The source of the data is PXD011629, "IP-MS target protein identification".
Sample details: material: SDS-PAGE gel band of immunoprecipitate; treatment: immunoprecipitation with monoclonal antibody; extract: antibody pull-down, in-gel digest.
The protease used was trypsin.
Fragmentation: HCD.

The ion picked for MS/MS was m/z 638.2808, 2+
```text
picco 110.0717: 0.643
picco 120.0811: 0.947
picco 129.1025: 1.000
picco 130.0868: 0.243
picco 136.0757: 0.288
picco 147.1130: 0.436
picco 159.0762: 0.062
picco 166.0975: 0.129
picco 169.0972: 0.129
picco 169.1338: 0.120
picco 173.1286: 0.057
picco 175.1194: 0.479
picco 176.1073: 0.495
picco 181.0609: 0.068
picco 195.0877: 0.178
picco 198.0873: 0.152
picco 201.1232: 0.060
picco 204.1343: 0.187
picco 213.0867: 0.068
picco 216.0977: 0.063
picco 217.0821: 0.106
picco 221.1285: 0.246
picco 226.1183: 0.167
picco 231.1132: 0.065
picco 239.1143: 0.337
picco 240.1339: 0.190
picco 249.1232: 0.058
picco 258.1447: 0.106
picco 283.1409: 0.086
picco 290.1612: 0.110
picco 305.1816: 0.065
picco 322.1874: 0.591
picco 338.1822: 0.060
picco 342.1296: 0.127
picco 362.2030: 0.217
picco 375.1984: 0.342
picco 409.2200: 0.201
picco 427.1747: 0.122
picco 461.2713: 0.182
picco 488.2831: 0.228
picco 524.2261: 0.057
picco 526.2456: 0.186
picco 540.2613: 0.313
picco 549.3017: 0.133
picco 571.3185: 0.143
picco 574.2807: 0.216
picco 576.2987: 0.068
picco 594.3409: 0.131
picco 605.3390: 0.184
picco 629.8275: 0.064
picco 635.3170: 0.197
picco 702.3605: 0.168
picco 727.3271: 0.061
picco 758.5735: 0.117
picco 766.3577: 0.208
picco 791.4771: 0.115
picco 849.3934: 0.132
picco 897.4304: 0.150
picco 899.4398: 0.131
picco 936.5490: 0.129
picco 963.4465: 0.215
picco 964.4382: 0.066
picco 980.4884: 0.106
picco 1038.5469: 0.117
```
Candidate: FTNM(ox)MM(ox)IGGNK (prob. 0.90) or FTNM(ox)M(ox)MIGGNK (prob. 0.05)
Localization is not certain.
Molecular formula: C52H86N14O17S3 | Calculated mass: 1274.5458 Da | Cleavages seen: 6 of 10 | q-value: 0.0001 | Protein: Small ribosomal subunit protein uS7m (MRPS7, Q9Y2R9) | Protein positions: 94-104 | Residues the ladder does not order: F1-T2, N3-M4, G8-N10
Peak identities (top candidate): 120.0811 -> Imm-F, 129.1025 -> y1-H2O, 130.0868 -> y1-NH3, 147.1130 -> y1, 221.1285 -> a2, 231.1132 -> b2-H2O, 249.1232 -> b2, 375.1984 -> y4, 488.2831 -> y5, 571.3185 -> y6-CH4SO, 635.3170 -> y6, 702.3605 -> y7-CH4SO, 766.3577 -> y7, 849.3934 -> y8-CH4SO
Further peaks fit a co-eluting peptide: HTLSYVDVGTGK (2+, m/z 638.83): 204.1343 -> y2, 239.1143 -> b2, 305.1816 -> y3, 362.2030 -> y4, 461.2713 -> y5, 576.2987 -> y6, 1038.5469 -> y10